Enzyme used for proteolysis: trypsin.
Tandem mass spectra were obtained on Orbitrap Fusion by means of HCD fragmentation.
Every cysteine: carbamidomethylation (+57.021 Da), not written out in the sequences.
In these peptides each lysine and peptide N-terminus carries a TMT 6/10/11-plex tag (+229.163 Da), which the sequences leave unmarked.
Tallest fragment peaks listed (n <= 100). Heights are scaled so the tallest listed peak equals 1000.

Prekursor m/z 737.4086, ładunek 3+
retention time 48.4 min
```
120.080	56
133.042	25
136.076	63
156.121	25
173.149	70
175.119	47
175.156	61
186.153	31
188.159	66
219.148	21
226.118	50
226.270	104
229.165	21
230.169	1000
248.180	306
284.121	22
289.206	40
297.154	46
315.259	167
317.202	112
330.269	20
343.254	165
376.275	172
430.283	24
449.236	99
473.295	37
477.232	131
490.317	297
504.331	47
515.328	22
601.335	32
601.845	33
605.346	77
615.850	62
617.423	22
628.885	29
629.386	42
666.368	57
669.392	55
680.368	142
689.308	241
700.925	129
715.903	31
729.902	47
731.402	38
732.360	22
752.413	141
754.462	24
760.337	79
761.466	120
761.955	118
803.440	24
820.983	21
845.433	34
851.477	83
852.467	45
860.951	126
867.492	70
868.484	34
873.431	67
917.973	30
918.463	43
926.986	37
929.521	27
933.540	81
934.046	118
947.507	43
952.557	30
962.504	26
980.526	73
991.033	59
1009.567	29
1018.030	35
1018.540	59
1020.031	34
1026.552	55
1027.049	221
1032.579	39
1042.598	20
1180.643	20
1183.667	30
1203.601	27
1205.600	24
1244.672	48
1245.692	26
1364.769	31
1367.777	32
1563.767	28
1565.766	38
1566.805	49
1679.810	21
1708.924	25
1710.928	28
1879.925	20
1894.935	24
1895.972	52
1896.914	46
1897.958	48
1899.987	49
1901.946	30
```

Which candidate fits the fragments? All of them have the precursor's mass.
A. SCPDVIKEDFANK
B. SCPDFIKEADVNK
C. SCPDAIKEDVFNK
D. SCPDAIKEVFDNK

Option D: SCPDAIKEVFDNK. Matched b and y ion counts: 10 for A, 10 for B, 17 for C and 19 for D.

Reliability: 99%
Interpreted peaks:
- y1, 376.28
- y2, 490.32
- y3, 605.35
- y4, 752.41
- y5, 851.48
- y6, 980.53
- y7++, 669.39
- y11++, 867.49
- y12++, 947.51
- b1, 317.20
- b2, 477.23
- b4, 689.31
- b6, 873.43
- b7++, 615.85
- b8++, 680.37
- b9++, 729.90
- b10++, 803.44
- b11++, 860.95
- b12++, 917.97
- y2-NH3, 473.30
- y6-H2O, 962.50
- a1, 289.21
- a2, 449.24
- a6, 845.43
- parent-H2O+++, 731.40
- int(PDA), 284.12
- int(PDAIK), 754.46
- immonium F, 120.08
- immonium C(cam), 133.04
- tag ion, 230.17